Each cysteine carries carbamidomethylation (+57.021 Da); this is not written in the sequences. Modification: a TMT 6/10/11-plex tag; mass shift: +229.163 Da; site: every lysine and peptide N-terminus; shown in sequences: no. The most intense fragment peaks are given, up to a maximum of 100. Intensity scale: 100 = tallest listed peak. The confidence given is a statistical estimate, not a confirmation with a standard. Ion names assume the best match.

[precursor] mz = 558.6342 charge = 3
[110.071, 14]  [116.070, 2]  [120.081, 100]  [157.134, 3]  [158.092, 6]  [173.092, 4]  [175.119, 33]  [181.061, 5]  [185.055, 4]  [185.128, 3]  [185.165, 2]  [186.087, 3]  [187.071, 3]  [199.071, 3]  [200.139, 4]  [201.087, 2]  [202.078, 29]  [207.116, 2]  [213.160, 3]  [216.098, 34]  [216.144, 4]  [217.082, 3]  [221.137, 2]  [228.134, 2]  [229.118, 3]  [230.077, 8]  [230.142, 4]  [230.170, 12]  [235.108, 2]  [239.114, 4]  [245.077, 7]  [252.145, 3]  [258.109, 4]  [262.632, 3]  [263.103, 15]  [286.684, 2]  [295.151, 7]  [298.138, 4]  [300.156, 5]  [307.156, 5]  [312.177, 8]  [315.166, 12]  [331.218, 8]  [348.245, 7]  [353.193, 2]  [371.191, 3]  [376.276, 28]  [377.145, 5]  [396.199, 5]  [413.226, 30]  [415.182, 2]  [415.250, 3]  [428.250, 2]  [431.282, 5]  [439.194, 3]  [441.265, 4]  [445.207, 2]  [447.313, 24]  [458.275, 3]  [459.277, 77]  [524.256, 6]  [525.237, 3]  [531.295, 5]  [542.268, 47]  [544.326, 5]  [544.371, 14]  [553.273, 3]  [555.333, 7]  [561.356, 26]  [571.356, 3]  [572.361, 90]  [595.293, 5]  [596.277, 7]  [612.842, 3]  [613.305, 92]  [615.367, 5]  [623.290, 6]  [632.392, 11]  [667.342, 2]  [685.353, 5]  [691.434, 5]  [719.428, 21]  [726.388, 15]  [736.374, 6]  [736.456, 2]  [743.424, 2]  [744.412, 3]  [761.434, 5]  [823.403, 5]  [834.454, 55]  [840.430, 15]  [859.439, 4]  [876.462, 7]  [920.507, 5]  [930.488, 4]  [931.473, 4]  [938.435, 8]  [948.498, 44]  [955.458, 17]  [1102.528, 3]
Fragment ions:
y(1) 175.119
y(2) 312.177
y(3) 413.226
y(3)^2 207.116
y(4) 542.268
y(5) 613.305
y(5)^2 307.156
y(6) 726.388
y(7) 840.430
y(8) 955.458
y(9) 1102.528
b(1) 331.218
b(2) 459.277
b(3) 572.361
b(4) 719.428
b(5) 834.454
b(6) 948.498
y(1)-NH3 158.092
y(2)-NH3 295.151
y(3)-NH3 396.199
y(4)-H2O 524.256
y(4)-NH3 525.237
y(4)-H2O^2 262.632
y(5)-H2O 595.293
y(5)-NH3 596.277
y(7)-NH3 823.403
y(8)-NH3 938.435
b(2)-H2O 441.265
b(3)-NH3 555.333
b(6)-H2O 930.488
b(6)-NH3 931.473
a(2) 431.282
a(3) 544.371
a(4) 691.434
a(6) 920.507
int. LA-CO 157.134
int. AE-CO 173.092
int. LA 185.128
int. NL-CO 200.139
int. AE 201.087
int. NL 228.134
int. DN 230.077
int. FD-CO 235.108
int. TH 239.114
int. FD 263.103
int. FDN 377.145
int. AETH 439.194
imm(H) 110.071
imm(F) 120.081
cleaved tag 230.170
Hits:
  TQLFDNLAETHR (prob. 99%)
PTMs: only the fixed ones | Formula: C70[13C]4H117N20[15N]O23 | Intensity explained: 72% | Backbone bonds with an ion: 11 of 11 | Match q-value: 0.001 | Order not fixed by the main ion series: none

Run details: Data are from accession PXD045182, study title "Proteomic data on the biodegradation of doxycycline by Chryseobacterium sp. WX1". Material from Chryseobacterium sp. P567 was analysed. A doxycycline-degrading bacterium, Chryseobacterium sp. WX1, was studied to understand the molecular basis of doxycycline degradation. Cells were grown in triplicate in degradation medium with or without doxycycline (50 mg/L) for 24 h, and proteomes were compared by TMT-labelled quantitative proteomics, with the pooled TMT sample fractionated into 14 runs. Sample conditions: strain: WX1; material: cells; time: 24 h; medium: doxycycline degradation medium. Proteolytic enzyme: trypsin. Mass spectrometer: Orbitrap Exploris 480. Fragmentation method: HCD.